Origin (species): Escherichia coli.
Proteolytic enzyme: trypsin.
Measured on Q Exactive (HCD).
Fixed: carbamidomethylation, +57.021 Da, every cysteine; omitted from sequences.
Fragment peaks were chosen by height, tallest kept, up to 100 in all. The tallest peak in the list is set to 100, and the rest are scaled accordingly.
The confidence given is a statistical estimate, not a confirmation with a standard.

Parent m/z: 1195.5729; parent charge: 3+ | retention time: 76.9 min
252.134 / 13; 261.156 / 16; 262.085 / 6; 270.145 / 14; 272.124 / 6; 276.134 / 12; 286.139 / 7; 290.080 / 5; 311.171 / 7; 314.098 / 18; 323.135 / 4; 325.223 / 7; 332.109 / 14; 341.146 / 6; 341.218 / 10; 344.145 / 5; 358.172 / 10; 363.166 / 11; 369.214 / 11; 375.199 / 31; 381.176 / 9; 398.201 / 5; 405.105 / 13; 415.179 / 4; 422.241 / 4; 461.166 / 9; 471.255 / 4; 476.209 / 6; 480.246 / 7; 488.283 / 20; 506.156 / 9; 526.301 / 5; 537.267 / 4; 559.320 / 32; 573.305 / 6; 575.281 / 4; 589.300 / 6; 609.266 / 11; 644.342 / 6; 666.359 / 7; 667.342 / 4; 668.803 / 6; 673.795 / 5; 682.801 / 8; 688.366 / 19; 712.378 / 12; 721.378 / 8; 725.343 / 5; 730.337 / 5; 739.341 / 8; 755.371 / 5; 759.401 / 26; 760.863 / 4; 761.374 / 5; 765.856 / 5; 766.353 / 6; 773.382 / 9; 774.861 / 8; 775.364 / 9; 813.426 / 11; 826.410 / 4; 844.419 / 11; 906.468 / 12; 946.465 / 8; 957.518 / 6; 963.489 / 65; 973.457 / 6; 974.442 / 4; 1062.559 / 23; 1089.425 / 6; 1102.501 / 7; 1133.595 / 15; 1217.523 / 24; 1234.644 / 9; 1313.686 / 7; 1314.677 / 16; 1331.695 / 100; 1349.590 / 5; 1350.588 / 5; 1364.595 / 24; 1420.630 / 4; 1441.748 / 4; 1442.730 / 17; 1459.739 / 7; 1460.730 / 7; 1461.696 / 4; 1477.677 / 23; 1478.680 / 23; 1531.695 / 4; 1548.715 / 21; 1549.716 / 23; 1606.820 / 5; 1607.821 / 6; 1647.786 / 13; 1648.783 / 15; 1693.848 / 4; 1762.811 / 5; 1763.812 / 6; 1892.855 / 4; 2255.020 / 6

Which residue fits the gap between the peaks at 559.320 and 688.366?
Between the peaks lies a gap of 129.046, matching glutamate (E), for which the residue mass is 129.043.

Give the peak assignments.
y(2) +NK = 261.16, y(3) +N = 375.20, y(4) +L = 488.28, y(5) +A = 559.32, y(6) +E = 688.37, y(7) +A = 759.40, y(8) +F = 906.47, y(9) +G = 963.49, y(10) +V = 1062.56, y(11) +A = 1133.60, y(12) +T = 1234.64, y(13) +P = 1331.70, y(15) +FQ = 1606.82, y(16) +S = 1693.85, b(3) +KPV = 325.22, b(5) +NS = 526.30, b(6) +W = 712.38, b(7) +T = 813.43, b(8) +C = 973.46, b(9) +E = 1102.50, b(10) +D = 1217.52, b(10)²⁺ = 609.27, b(11) +F = 1364.60, b(11)²⁺ = 682.80, b(12) +L = 1477.68, b(12)²⁺ = 739.34, b(13) +A = 1548.72, b(13)²⁺ = 774.86, b(14) +V = 1647.79, b(15) +D = 1762.81, y(3)-NH3 = 358.17, y(4)-NH3 = 471.26, y(9)-NH3 = 946.47, y(13)-H2O = 1313.69, y(13)-NH3 = 1314.68, y(14)-H2O = 1441.75, y(14)-NH3 = 1442.73, y(14)-H2O²⁺ = 721.38, b(4)-NH3 = 422.24, b(11)-H2O²⁺ = 673.80, b(12)-H2O²⁺ = 730.34, b(13)-NH3 = 1531.70, b(13)-H2O²⁺ = 765.86, b(13)-NH3²⁺ = 766.35, int PTA-H2O = 252.13, int TC = 262.09, int PTA = 270.15, int AEA = 272.12, int FQ = 276.13, int AVD = 286.14, int CE = 290.08, int PVN = 311.17, int DES-H2O = 314.10, int DES = 332.11, int VDE = 344.15, int SFQ = 363.17, int PTAV = 369.21, int PVNS = 398.20, int CED = 405.11, int TCED = 506.16, int PTAVGF = 573.31, b(13)²⁺ 13C = 775.36, b(12) 13C = 1478.68, b(13) 13C = 1549.72, y(15) 13C = 1607.82, b(14) 13C = 1648.78, b(15) 13C = 1763.81

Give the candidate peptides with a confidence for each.
KPVNSWTCEDFLAVDESFQPTAVGFAEALNNK (confident, 99%)

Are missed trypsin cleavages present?
Zero missed sites.